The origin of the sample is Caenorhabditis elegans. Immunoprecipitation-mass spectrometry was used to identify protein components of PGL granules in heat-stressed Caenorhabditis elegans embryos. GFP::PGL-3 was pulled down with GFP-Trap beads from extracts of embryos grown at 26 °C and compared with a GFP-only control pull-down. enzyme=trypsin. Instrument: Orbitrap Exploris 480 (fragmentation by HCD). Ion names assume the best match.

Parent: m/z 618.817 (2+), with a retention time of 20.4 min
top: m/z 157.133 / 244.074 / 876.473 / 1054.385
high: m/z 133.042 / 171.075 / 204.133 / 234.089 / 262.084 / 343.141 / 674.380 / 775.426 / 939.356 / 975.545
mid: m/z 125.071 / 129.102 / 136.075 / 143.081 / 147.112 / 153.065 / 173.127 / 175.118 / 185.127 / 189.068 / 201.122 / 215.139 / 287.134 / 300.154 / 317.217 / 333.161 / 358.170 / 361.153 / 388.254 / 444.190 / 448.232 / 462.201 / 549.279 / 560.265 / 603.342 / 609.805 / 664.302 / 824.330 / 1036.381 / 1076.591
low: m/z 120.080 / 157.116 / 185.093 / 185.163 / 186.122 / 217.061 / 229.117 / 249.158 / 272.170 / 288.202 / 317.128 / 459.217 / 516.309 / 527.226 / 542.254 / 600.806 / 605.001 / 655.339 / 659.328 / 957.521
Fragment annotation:
y1 +K	147.11
y2 +G	204.13
y3 +L	317.22
y4 +A	388.25
y5 +Q	516.31
y6 +S	603.34
y7 +A	674.38
y8 +T	775.43
y9 +T	876.47
y10 +V	975.55
y11 +T	1076.59
b2 +C[Carbamidomethyl]T	262.08
b3 +V	361.15
b4 +T	462.20
y1-H2O	129.10
y2-H2O	186.12
b2-H2O	244.07
b3-H2O	343.14
b4-H2O	444.19
a1	133.04
a2	234.09
a3	333.16
precursor-H2O++	609.81
internal AL-CO	157.13
internal TV-CO	173.13
internal AL	185.13
internal TV	201.12
internal ASQ	287.13
internal ASQA	358.17
Top hit: C[Carbamidomethyl]TVTTASQALGK (secure)
Modifications: carbamidomethylation on C1 | Formula: C50H89N15O19S | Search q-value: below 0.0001 | Protein: Elongation factor-like 1 (CELE_K10C3.5, O17944) | Species: Caenorhabditis elegans | Neutral mass: 1235.619 Da | Order taken from the database: none